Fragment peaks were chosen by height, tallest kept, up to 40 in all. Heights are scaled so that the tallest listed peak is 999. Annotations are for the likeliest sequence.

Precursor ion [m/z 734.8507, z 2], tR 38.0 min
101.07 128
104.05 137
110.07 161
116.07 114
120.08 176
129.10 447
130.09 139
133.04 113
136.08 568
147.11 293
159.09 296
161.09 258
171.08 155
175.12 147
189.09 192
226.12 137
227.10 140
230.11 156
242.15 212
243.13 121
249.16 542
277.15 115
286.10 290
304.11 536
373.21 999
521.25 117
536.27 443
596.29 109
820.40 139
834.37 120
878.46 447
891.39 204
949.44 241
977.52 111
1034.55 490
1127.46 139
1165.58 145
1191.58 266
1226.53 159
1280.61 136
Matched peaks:
y1 +K	147.11
y3 +PE	373.21
y4 +Y	536.27
y7 +TQI	878.46
y8 +V	977.52
y9 +G	1034.55
y10 +M	1165.58
y11 +D	1280.61
b2 +TS	189.09
b3 +D	304.11
y1-H2O	129.10
y1-NH3	130.09
b2-H2O	171.08
b3-H2O	286.10
a2	161.09
internal PE	227.10
internal TQ	230.11
internal QI	242.15
internal IY-CO	249.16
internal IY	277.15
Q immonium	101.07
M immonium	104.05
Y immonium	136.08
ID: TSDMGVTQIYPEK
Estimated confidence: 99%
Modifications: none; Calculated monoisotopic mass: 1467.6915 Da; Precursor error: -3.2 ppm; Intensity explained: 72%; Bonds covered: 8 of 12; Protein: Apoptosis-inducing factor 1, mitochondrial-like (LOC116299883, A0A6P8I7A9); Observed mass: 1467.687 Da

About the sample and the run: The specimen is from Actinia fragacea. Sample conditions: extract: SDT buffer protein extract, trypsin digest. The digest was prepared with trypsin. Instrument: Q Exactive HF (fragmentation by HCD).